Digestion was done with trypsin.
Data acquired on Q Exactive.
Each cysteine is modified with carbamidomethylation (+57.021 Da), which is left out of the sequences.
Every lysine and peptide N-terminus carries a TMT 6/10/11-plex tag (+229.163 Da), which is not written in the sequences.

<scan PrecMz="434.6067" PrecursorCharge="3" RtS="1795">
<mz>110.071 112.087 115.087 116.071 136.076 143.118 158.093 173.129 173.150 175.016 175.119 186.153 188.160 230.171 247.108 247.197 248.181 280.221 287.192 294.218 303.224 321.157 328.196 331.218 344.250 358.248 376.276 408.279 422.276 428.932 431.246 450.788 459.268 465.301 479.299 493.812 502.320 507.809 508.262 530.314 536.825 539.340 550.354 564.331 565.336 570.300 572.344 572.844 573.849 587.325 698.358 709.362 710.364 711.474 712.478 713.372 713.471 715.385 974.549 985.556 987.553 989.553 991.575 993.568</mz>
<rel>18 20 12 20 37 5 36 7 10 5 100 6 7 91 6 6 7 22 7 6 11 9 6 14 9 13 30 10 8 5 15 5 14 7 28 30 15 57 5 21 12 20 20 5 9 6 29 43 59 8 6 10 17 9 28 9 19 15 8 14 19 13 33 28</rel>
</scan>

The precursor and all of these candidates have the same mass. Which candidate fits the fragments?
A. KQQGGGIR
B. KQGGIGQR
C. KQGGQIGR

A, peptide KQQGGGIR. Matching the b and y ions to the spectrum gives 10 for A, 6 for B and 7 for C.

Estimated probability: 0.99
Peak labels: y1 at 175.119, tag ion at 230.171, b6²⁺ at 507.809, y1-NH3 at 158.093, b5²⁺ at 479.299, immonium R-NH3 at 112.087, y7 at 715.385, y5 at 459.268, b2²⁺ at 358.248, y6 at 587.325, b3²⁺ at 422.276, y3-NH3 at 328.196, b1²⁺ at 294.218, y7-NH3 at 698.358, y6-NH3 at 570.300, b4²⁺ at 450.788, prec-NH3³⁺ at 428.932